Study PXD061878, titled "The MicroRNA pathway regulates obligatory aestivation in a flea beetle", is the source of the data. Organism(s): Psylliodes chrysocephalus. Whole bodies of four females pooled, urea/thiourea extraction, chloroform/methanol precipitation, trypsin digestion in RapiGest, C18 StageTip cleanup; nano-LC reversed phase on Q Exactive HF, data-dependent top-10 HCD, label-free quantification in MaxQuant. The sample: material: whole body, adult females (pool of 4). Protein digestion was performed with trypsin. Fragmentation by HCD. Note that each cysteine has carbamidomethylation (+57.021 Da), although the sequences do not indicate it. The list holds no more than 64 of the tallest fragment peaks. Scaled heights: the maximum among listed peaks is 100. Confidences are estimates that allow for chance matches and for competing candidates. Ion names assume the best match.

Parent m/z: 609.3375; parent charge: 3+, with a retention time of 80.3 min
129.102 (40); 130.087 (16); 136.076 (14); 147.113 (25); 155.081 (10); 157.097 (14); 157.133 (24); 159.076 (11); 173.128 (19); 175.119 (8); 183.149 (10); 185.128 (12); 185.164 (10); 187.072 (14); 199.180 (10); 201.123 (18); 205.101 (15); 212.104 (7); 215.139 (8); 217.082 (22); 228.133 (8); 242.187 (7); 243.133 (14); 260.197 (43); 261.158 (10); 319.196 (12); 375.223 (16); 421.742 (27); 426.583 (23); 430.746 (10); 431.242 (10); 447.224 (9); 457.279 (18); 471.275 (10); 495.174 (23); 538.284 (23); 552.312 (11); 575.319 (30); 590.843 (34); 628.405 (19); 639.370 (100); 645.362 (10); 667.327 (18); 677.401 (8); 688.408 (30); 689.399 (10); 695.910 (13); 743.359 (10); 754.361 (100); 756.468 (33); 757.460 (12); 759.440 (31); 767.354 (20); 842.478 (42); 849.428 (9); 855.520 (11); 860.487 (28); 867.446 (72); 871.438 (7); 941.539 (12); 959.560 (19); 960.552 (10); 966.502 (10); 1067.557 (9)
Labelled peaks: 129.102 -> y1-H2O, 130.087 -> y1-NH3, 136.076 -> immonium Y, 147.113 -> y1, 157.133 -> int. IA-CO, 159.076 -> int. AD-CO, 173.128 -> int. TV-CO, 185.128 -> int. IA, 187.072 -> int. AD, 201.123 -> int. TV, 217.082 -> int. SE, 242.187 -> b2, 260.197 -> y2, 261.158 -> int. FL, 375.223 -> y3, 421.742 -> b8-H2O++, 430.746 -> b8++, 447.224 -> int. IADF, 471.275 -> b9-H2O++, 495.174 -> int. SEYD, 538.284 -> y4, 575.319 -> b5, 667.327 -> y5, 688.408 -> b6, 754.361 -> y6, 759.440 -> b7, 842.478 -> b8-H2O, 849.428 -> y7-H2O, 860.487 -> b8, 867.446 -> y7, 941.539 -> b9-H2O, 959.560 -> b9, 966.502 -> y8, 1067.557 -> y9
Best candidate: KIADFLATVLSEYDIK
Certainty: almost certain, 99%
Modifications: none
Chemical formula: C85H136N18O26
Monoisotopic mass: 1824.9873 Da
Precursor error: +1.8 ppm
Explained intensity: 62%
Cleavages seen: 12 of 15
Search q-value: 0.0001
Source protein: RNA helicase (PSYICH_LOCUS15060, A0A9P0D6S9)
Organism: Psylliodes chrysocephalus
Neutral mass: 1824.991 Da